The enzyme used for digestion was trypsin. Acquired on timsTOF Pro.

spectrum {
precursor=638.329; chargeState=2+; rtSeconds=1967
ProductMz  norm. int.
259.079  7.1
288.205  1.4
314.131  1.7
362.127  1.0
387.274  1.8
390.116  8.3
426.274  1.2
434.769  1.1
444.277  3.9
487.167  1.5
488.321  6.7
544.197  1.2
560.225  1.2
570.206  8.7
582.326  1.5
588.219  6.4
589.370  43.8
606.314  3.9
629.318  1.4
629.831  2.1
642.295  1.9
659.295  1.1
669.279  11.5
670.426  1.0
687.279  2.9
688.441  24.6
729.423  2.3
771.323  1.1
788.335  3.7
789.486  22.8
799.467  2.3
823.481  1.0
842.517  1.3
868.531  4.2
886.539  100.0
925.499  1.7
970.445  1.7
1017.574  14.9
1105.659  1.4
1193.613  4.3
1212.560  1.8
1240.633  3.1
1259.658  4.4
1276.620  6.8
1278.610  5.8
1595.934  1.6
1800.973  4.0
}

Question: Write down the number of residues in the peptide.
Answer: Residues: 11.

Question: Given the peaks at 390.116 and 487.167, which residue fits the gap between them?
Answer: Gap 97.051: proline (P), residue mass 97.053.

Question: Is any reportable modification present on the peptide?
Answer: Reportable modification: yes; cyclisation to pyroglutamate on the N-terminus and oxidation on M2.

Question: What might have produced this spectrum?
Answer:
1) [Gln->pyro-Glu]-QM[Oxidation]MPTVTTVIR (99%)

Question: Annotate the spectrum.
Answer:
b2	259.079
y2	288.205
a3	362.127
y3	387.274
b3	390.116
y8-H2O 2+	434.769
b4	487.167
y4	488.321
a5	560.225
b5-H2O	570.206
b5	588.219
y5	589.370
prec-H2O 2+	629.318
a6	659.295
b6-H2O	669.279
y6-H2O	670.426
b6	687.279
y6	688.441
b7	788.335
y7	789.486
y8-H2O	868.531
y8	886.539
b9-H2O	970.445
y9	1017.574

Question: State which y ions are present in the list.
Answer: y2, y3, y4, y5, y6, y7, y8 and y9.

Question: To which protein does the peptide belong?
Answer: Cation-transporting P-type ATPase N-terminal domain-containing protein (L916_05273, W2JFA5), residues 168 to 178; number of other genes with the same peptide: 2.

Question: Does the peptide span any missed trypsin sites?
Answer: No missed cleavages.

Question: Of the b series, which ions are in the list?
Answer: b2, b3, b4, b5, b6 and b7.